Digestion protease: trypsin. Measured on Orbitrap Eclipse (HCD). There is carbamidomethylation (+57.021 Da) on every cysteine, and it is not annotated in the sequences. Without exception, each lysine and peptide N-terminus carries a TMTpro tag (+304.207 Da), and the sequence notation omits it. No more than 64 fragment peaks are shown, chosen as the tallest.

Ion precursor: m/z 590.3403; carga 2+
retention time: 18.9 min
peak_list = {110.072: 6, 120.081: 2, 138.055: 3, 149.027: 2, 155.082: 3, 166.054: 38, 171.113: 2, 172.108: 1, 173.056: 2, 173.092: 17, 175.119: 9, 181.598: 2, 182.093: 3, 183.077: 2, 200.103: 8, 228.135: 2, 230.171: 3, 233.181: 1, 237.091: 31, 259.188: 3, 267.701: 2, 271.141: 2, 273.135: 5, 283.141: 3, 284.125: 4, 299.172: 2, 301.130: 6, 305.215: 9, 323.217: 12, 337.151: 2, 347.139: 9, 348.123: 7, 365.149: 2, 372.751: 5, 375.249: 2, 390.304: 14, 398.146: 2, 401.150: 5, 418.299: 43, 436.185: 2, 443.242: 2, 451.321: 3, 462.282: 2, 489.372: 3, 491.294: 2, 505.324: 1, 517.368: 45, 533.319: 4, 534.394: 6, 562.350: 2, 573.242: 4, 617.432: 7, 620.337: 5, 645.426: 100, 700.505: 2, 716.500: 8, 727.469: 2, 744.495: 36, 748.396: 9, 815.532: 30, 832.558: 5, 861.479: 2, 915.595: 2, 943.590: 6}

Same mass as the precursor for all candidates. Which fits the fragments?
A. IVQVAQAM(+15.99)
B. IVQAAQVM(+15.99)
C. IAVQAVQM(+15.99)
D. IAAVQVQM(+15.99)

IVQVAQAM(+15.99), choice A. How many b and y ions does each candidate match? 10 for A, 4 for B, 2 for C and 2 for D.

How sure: almost certain
Labelled peaks:
- 166.054: y1
- 237.091: y2
- 365.149: y3
- 436.185: y4
- 418.299: b1
- 517.368: b2
- 645.426: b3
- 744.495: b4
- 815.532: b5
- 943.590: b6
- 173.092: y2-CH4SO
- 347.139: y3-H2O
- 348.123: y3-NH3
- 727.469: b4-NH3
- 390.304: a1
- 489.372: a2
- 617.432: a3
- 716.500: a4
- 915.595: a6
- 171.113: int. VA
- 172.108: int. AQ-CO
- 200.103: int. AQ
- 228.135: int. VQ
- 271.141: int. AQA
- 299.172: int. QVA
- 305.215: tag ion